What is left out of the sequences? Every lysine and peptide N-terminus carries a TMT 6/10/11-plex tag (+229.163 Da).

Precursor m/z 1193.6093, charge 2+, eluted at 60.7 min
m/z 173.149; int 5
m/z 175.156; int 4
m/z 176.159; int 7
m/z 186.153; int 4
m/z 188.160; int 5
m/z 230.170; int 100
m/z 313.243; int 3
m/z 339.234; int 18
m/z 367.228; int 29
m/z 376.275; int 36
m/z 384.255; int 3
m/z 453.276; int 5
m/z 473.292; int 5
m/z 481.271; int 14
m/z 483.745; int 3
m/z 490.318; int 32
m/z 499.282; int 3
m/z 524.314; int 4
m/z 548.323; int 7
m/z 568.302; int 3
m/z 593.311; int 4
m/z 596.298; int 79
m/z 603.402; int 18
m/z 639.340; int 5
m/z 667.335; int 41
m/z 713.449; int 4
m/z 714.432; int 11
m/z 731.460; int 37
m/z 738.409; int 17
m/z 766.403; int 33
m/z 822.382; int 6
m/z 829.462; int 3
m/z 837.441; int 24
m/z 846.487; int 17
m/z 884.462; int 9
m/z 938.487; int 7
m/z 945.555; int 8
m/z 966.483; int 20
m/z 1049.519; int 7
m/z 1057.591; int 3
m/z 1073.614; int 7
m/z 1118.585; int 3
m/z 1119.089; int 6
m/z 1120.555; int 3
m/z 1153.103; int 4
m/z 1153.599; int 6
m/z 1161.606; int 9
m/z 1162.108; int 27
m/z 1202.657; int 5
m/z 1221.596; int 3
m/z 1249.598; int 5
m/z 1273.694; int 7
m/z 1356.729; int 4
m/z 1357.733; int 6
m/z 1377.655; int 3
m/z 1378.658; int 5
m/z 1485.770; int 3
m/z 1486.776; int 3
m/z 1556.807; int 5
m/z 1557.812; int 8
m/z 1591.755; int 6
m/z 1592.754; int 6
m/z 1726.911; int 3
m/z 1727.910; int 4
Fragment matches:
376.275: y1+
490.318: y2+
603.402: y3+
731.460: y4+
846.487: y5+
945.555: y6+
1073.614: y7+
1202.657: y8+
1273.694: y9+
367.228: b1+
481.271: b2+
596.298: b3+
667.335: b4+
766.403: b5+
837.441: b6+
966.483: b7+
473.292: y2-NH3+
713.449: y4-H2O+
714.432: y4-NH3+
829.462: y5-NH3+
1356.729: y10-CH4SO+
1485.770: y11-CH4SO+
1556.807: y12-CH4SO+
1726.911: y14-CH4SO+
1049.519: b8-CH4SO+
1120.555: b9-CH4SO+
1249.598: b10-CH4SO+
1377.655: b11-CH4SO+
1591.755: b13-CH4SO+
339.234: a1+
453.276: a2+
568.302: a3+
639.340: a4+
738.409: a5+
938.487: a7+
1161.606: parent-CH4SO++
230.170: intact tag
1357.733: y10-CH4SO+ M+1
1378.658: b11-CH4SO+ M+1
1486.776: y11-CH4SO+ M+1
1557.812: y12-CH4SO+ M+1
1592.754: b13-CH4SO+ M+1
1727.910: y14-CH4SO+ M+1
Match: HNDAVAEM(+15.99)AEQVDQLNK
Confidence: 99%
Chemical formula: C94[13C]8H166N26[15N]2O35S; Theoretical neutral mass: 2385.2000 Da; Precursor mass error: +1.7 ppm; Explained intensity: 85%; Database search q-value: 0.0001; Measured neutral mass: 2385.204 Da

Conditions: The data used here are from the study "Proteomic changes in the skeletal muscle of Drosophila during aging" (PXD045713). Taxonomy: Drosophila melanogaster. Enzymatic digestion was performed using trypsin. Note that the data were acquired on Orbitrap Fusion with HCD fragmentation.